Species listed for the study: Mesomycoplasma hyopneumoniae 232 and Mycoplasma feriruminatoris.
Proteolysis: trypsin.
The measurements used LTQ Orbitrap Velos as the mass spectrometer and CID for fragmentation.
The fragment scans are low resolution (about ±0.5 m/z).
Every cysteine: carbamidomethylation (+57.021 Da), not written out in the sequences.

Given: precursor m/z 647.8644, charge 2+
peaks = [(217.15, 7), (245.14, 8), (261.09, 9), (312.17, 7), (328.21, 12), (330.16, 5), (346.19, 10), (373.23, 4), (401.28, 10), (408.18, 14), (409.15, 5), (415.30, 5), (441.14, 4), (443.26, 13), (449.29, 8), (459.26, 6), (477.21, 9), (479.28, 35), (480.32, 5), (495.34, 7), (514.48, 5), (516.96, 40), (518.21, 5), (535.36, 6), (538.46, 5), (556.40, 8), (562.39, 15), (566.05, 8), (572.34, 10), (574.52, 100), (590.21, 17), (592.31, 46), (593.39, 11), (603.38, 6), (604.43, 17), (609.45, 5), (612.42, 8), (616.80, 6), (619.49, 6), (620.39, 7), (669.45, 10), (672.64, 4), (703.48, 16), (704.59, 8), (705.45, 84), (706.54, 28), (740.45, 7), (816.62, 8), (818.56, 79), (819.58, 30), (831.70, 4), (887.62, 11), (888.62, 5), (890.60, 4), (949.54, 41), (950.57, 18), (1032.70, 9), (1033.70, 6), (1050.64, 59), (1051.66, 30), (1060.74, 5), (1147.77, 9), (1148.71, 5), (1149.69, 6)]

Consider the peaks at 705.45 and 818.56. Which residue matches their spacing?
gap=113.11; residue=leucine or isoleucine (L/I); residue mass=113.08

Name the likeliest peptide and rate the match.
FPTMIILAFNK
P(correct): 99%

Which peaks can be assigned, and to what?
217.15 -> a2 | 245.14 -> b2 | 261.09 -> y2 | 328.21 -> b3-H2O | 346.19 -> b3 | 408.18 -> y3 | 409.15 -> y3 13C | 449.29 -> a4 | 459.26 -> b4-H2O | 477.21 -> b4 | 479.28 -> y4 | 480.32 -> y4 13C | 516.96 -> y9-H2O²⁺ | 572.34 -> b5-H2O | 574.52 -> y10²⁺ | 590.21 -> b5 | 592.31 -> y5 | 593.39 -> y5 13C | 703.48 -> b6 | 704.59 -> b6 13C | 705.45 -> y6 | 706.54 -> y6 13C | 816.62 -> b7 | 818.56 -> y7 | 819.58 -> y7 13C | 887.62 -> b8 | 888.62 -> b8 13C | 949.54 -> y8 | 950.57 -> y8 13C | 1032.70 -> y9-H2O | 1033.70 -> y9-H2O 13C | 1050.64 -> y9 | 1051.66 -> y9 13C | 1147.77 -> y10

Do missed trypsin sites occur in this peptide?
None.

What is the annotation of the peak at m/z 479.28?
Assignment for m/z 479.28: y4, i.e. the last 4 residues (AFNK), charge 1+.